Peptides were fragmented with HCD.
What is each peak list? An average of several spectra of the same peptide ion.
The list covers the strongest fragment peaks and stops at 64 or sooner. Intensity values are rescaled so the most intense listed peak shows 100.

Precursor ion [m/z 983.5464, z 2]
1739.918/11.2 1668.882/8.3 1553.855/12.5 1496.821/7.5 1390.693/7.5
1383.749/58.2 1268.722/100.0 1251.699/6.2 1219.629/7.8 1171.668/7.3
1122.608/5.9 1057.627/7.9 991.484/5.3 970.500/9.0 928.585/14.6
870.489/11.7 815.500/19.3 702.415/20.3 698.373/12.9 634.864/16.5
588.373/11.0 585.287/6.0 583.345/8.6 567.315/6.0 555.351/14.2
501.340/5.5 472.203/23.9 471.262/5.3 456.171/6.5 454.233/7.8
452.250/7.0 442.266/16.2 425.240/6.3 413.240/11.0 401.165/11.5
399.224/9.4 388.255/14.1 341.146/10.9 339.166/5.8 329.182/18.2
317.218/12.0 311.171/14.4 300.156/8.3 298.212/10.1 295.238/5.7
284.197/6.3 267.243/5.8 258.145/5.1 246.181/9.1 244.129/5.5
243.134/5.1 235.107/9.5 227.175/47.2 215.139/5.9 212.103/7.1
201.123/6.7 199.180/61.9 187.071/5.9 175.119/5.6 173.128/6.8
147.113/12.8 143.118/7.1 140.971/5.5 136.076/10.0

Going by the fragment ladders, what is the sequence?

The precursor m/z of 983.5464 at charge 2+ translates to a neutral mass of 1965.078 Da.

The y ions, taken from the C-terminus, build up from water plus a proton (19.018):
y1 147.113: +128.095 = K
y2 246.181: +99.068 = V
y3 317.218: +71.037 = A
y4 388.255: +71.037 = A
y5 501.340: +113.085 = L/I
y6 588.373: +87.033 = S
y7 702.415: +114.042 = N
y8 815.500: +113.085 = L/I
y9 928.585: +113.085 = L/I
y10 1057.627: +129.042 = E
y11 1171.668: +114.041 = N
y12 1268.722: +97.054 = P
y13 1383.749: +115.027 = D
y14 1496.821: +113.072 = L/I
y15 1553.855: +57.034 = G
y16 1668.882: +115.027 = D
y17 1739.918: +71.036 = A
Remaining mass between the last y ion and MH+: 226.17 = perhaps L/I + L/I

b ions read from the N-terminal end; the starting point is a proton (1.007):
b2 227.175: +226.168 = perhaps L/I + L/I
b3 298.212: +71.037 = A
b4 413.240: +115.028 = D
b6 583.345: +170.105 = a gap consistent with A + V, or G + L/I
b7 698.373: +115.028 = D

From these steps alone: [226.168]ADGLDPNELLNSLAAVK. L = Leu or Ile.

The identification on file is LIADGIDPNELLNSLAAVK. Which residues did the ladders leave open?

Gap 226.168 -> LI (226.168)
The peptide's calculated mass is 1965.078 Da.

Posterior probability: 0.99
Peak assignments:
y1+ 147.113
int. SL-CO 173.128
int. AD 187.071
a2+ 199.180
int. SL 201.123
int. PN 212.103
int. EL-CO 215.139
b2+ 227.175
int. EL 243.134
y2+ 246.181
b3+ 298.212
int. IAD 300.156
y3+ 317.218
int. PNE 341.146
y4+ 388.255
int. DGID 401.165
b4+ 413.240
b5-H2O+ 452.250
int. PNEL 454.233
int. DPNE 456.171
y5+ 501.340
a6+ 555.351
int. PNELL 567.315
b6+ 583.345
y6+ 588.373
y12++ 634.864
b7+ 698.373
y7+ 702.415
y8+ 815.500
y9+ 928.585
y10+ 1057.627
y11+ 1171.668
y12-NH3+ 1251.699
y12+ 1268.722
y13+ 1383.749
y14+ 1496.821
y15+ 1553.855
y16+ 1668.882
y17+ 1739.918